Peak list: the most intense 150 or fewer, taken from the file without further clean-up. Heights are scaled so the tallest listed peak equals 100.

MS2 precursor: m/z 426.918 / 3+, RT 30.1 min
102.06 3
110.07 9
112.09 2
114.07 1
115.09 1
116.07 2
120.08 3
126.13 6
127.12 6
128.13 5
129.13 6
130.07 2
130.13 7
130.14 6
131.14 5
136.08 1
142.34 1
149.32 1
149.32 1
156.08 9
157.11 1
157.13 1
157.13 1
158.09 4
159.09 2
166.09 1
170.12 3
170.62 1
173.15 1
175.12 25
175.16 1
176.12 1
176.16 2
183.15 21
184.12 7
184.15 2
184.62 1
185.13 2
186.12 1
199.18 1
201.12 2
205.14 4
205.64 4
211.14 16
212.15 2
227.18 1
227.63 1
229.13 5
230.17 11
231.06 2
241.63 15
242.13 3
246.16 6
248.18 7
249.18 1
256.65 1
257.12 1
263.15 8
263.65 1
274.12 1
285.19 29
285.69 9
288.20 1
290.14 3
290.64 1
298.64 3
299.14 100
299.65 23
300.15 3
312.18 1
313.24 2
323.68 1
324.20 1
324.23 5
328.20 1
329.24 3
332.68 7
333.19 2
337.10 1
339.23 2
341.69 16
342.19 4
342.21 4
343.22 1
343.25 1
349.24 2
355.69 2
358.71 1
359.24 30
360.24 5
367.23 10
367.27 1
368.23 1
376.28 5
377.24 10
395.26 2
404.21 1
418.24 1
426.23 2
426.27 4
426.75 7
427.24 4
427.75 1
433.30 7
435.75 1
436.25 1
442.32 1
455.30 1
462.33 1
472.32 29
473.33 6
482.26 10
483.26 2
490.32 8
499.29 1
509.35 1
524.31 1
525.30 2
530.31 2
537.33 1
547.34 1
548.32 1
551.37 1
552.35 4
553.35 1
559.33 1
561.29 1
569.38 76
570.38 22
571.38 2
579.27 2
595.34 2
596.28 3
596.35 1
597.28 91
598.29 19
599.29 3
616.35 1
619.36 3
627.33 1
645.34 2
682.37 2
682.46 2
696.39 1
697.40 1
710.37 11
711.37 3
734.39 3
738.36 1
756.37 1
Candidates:
1. (tmt)-HDDIPLLAR (confidence 0.99)
Theoretical neutral mass: 1277.7295 Da
Bond coverage: 8 of 8
Residues the ladder does not order: none
Peaks accounted for: 110.07 Imm-H; 112.09 Imm-R-NH3; 126.13 reporter; 127.12 reporter; 128.13 reporter; 129.13 reporter; 130.13 reporter; 130.14 reporter; 131.14 reporter; 157.11 y1-H2O; 157.13 internal LA-CO; 158.09 y1-NH3; 175.12 y1; 176.12 y1 M+1; 183.15 internal IP-CO; 184.12 b1++; 184.15 internal IP-CO M+1; 184.62 b1++ M+1; 185.13 internal LA; 199.18 internal LL-CO; 211.14 internal IP; 212.15 internal IP M+1; 227.18 internal LL; 229.13 y2-NH3; 230.17 cleaved tag; 231.06 internal DD; 241.63 b2++; 242.13 b2++ M+1; 246.16 y2; 285.19 y5++; 285.69 y5++ M+1; 290.14 b3-H2O++; 290.64 b3-H2O++ M+1; 299.14 b3++; 299.65 b3++ M+1; 300.15 b3++ M+2; 324.23 internal IPL; 339.23 a1; 342.21 y3-NH3; 343.22 y3-NH3 M+1; 355.69 b4++; 359.24 y3; 360.24 y3 M+1; 367.23 b1; 368.23 b1 M+1; 395.26 internal PLLA; 404.21 b5++; 455.30 y4-NH3; 472.32 y4; 473.33 y4 M+1; 482.26 b2; 483.26 b2 M+1; 552.35 y5-NH3; 553.35 y5-NH3 M+1; 569.38 y5; 570.38 y5 M+1; 571.38 y5 M+2; 579.27 b3-H2O; 597.28 b3; 598.29 b3 M+1; 599.29 b3 M+2; 682.37 a4; 682.46 y6; 710.37 b4; 711.37 b4 M+1

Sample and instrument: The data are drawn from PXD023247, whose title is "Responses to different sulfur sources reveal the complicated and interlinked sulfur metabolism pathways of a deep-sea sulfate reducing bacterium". Material from Oceanidesulfovibrio marinus was analysed. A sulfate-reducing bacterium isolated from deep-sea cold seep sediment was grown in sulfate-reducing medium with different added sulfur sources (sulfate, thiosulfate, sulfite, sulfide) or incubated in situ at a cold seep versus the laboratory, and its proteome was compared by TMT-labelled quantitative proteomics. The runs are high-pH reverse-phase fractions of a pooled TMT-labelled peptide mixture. Conditions of this sample: run type: fraction series; strain: CS1; material: cells. Proteins were digested with trypsin. Setup: Q Exactive Plus, HCD.